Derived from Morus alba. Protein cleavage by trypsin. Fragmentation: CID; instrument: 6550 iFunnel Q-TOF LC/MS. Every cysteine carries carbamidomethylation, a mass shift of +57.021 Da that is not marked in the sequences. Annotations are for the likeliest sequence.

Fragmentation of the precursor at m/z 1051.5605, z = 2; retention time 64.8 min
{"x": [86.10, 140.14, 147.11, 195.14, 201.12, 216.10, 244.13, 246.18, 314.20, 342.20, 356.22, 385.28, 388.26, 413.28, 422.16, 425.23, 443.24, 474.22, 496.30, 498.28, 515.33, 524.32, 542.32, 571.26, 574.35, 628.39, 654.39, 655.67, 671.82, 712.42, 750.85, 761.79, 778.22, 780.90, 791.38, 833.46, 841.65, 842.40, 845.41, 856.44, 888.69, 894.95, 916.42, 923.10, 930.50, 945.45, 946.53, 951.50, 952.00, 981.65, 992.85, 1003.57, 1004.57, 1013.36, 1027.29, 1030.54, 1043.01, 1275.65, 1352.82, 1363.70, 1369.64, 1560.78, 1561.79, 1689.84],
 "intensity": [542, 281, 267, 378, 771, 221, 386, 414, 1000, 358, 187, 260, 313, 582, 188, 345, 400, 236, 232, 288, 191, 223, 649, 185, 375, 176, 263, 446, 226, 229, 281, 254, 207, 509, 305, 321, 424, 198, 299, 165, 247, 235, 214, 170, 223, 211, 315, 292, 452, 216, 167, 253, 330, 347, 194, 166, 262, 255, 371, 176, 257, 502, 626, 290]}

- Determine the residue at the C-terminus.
  The residue is lysine (K).

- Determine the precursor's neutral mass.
  The calculation (m/z − 1.00728) × 2 returns 2101.106 Da.

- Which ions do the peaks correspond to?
  86.10 -> immonium L/I; 147.11 -> y1; 201.12 -> b2; 216.10 -> NT internal; 246.18 -> y2; 314.20 -> b3; 342.20 -> LVE internal; 385.28 -> a4; 388.26 -> y4; 413.28 -> b4; 542.32 -> b5; 574.35 -> y6; 780.90 -> y17++; 833.46 -> y9; 845.41 -> y18++; 894.95 -> y19++; 946.53 -> y10; 951.50 -> y20++; 952.00 -> y20++ isotope; 1003.57 -> y11; 1275.65 -> y14; 1560.78 -> y17; 1561.79 -> y17 isotope; 1689.84 -> y18

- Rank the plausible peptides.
  TVLVEPTSGNTGIGMASVAAVK
Certainty: confident

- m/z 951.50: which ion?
  The peak at m/z 951.50 belongs to y20++, i.e. the last 20 residues (LVEPTSGNTGIGMASVAAVK), charge 2+.